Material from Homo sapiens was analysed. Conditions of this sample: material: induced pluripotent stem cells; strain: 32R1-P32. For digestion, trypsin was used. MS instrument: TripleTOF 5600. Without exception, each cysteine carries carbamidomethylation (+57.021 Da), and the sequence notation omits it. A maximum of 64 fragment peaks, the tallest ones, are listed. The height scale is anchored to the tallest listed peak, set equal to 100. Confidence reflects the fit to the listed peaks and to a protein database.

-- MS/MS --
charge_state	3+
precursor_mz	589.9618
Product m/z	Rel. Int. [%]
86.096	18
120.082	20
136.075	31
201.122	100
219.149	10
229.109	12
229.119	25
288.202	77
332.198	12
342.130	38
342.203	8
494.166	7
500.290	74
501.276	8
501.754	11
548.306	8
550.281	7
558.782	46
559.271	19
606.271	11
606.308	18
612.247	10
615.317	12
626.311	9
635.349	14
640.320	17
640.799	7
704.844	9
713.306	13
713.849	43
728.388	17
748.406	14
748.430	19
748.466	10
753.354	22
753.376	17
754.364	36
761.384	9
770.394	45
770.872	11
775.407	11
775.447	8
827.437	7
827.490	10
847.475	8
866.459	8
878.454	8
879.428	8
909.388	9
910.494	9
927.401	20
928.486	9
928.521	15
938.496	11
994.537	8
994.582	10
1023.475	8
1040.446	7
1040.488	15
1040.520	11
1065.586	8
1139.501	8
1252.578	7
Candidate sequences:
- DLLSCNHTVLDPDLR: 99%
Modified residues: only the fixed ones
Formula: C74H122N22O26S
Calculated monoisotopic mass: 1766.8621 Da
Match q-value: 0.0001
Source protein: Protein SDA1 homolog (SDAD1, Q9NVU7)
Protein positions: 83-97
Residues whose order the peaks leave open: D1-L2, S4-N6, T8-V9, P12-D13, L14-R15
Fragment ions: Imm-L/I 86.096 | a2 201.122 | b2 229.119 | y2 288.202 | b3 342.203 | y4 500.290 | y5 615.317 | y12-H2O²⁺ 704.844 | y12²⁺ 713.849 | y6 728.388 | y13-H2O²⁺ 761.384 | y13²⁺ 770.394 | y8-H2O 910.494 | y8 928.521 | b9-NH3 1023.475 | b9 1040.488 | y9 1065.586